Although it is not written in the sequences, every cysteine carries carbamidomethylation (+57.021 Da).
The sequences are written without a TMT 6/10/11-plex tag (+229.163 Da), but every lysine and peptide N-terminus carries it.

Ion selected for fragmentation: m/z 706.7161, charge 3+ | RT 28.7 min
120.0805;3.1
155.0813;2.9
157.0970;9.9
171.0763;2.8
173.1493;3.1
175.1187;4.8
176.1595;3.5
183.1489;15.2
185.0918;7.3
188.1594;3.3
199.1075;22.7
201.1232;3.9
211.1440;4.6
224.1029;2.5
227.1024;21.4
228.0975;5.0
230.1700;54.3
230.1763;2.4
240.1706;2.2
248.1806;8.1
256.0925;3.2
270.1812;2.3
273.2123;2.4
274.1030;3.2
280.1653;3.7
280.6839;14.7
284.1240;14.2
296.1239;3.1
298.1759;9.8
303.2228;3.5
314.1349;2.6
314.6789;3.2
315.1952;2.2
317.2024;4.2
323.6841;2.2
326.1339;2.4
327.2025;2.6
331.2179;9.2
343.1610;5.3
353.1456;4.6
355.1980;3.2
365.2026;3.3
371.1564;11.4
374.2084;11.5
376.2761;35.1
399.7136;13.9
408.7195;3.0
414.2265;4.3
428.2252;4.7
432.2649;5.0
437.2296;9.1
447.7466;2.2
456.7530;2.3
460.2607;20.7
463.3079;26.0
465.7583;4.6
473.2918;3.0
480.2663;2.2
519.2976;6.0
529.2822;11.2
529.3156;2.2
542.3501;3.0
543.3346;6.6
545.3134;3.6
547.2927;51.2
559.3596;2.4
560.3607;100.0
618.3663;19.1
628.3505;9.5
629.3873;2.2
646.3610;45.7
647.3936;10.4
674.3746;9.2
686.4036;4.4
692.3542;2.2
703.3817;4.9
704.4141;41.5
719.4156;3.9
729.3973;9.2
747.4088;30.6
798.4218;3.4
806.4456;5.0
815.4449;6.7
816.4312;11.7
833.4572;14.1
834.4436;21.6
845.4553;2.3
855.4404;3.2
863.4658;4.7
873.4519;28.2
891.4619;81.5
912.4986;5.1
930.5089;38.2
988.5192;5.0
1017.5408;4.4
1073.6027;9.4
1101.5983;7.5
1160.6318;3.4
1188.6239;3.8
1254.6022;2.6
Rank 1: TESVTSGPLSPEGSPSK - 99%
Mods: only the fixed ones
Monoisotopic mass: 2117.1258 Da
Intensity explained: 86%
Protein match: Beta-adducin (Add2, Q05764)
Stretches of unproven order: none
Marked peaks: 376.2761 (y1 +K), 463.3079 (y2 +S), 560.3607 (y3 +P), 280.6839 (y3++), 647.3936 (y4 +S), 704.4141 (y5 +G), 833.4572 (y6 +E), 930.5089 (y7 +P), 465.7583 (y7++), 1017.5408 (y8 +S), 331.2179 (b1 +T), 460.2607 (b2 +E), 547.2927 (b3 +S), 646.3610 (b4 +V), 747.4088 (b5 +T), 834.4436 (b6 +S), 891.4619 (b7 +G), 988.5192 (b8 +P), 1101.5983 (b9 +L), 1188.6239 (b10 +S), 542.3501 (y3-H2O), 543.3346 (y3-NH3), 629.3873 (y4-H2O), 315.1952 (y4-H2O++), 686.4036 (y5-H2O), 815.4449 (y6-H2O), 408.7195 (y6-NH3++), 912.4986 (y7-H2O), 456.7530 (y7-H2O++), 529.2822 (b3-H2O), 628.3505 (b4-H2O), 729.3973 (b5-H2O), 816.4312 (b6-H2O), 873.4519 (b7-H2O), 303.2228 (a1), 432.2649 (a2), 519.2976 (a3), 618.3663 (a4), 719.4156 (a5), 806.4456 (a6), 863.4658 (a7), 1073.6027 (a9), 1160.6318 (a10), 155.0813 (int. GP), 157.0970 (int. SP-CO), 183.1489 (int. PL-CO), 185.0918 (int. SP), 199.1075 (int. PE-CO), 201.1232 (int. VT), 211.1440 (int. PL), 227.1024 (int. PE), 256.0925 (int. EGS-H2O), 274.1030 (int. EGS), 280.1653 (int. PLS-H2O), 284.1240 (int. PEG), 296.1239 (int. SPE-H2O), 298.1759 (int. PLS), 314.1349 (int. SPE), 343.1610 (int. TSGP), 355.1980 (int. SGPL), 371.1564 (int. SPEG), 230.1700 (tag ion)

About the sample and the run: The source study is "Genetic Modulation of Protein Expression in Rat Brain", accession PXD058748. In terms of species, the sample is from Rattus norvegicus. Sample details: material: whole brain. Digestion: trypsin. Spectra were acquired by HCD fragmentation; the instrument was Orbitrap Fusion.